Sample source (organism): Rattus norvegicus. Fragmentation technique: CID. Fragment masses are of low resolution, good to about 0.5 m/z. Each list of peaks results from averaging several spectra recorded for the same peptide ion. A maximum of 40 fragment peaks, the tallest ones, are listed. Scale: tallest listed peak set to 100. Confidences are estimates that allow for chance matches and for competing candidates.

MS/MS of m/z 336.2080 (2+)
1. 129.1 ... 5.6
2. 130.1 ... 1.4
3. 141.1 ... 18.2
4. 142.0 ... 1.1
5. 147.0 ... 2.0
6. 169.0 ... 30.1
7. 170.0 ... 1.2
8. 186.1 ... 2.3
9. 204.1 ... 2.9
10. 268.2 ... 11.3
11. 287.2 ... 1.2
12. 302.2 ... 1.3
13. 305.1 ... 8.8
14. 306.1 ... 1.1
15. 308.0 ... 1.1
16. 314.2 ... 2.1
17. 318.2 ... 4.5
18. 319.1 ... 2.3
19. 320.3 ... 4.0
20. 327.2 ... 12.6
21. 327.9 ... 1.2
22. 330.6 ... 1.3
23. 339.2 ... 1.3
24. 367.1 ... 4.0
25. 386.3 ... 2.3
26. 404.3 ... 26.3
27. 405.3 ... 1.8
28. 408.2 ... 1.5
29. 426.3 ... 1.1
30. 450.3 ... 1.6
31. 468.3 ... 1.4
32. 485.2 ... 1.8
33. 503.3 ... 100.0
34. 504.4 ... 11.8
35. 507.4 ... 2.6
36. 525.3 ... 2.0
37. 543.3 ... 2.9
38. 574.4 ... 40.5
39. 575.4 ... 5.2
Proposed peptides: {"PAVVTGK": "confident, 99%"}
Chemical formula: C30H54N8O9
Matched intensity: 89%
Backbone bonds with an ion: 6 of 6
Species: Rattus norvegicus
Order taken from the database: none
What each peak is: {"y5": 503.3, "y6": 574.4, "b2": 169.0, "y4": 404.3, "a2": 141.1, "prec-18^2": 327.2, "y5 iso1": 504.4, "b3": 268.2, "y3": 305.1, "y1-18": 129.1, "y6 iso1": 575.4, "b4": 367.1, "y2": 204.1, "b6-18": 507.4, "y4-18": 386.3, "y2-18": 186.1, "b6": 525.3, "y4 iso1": 405.3}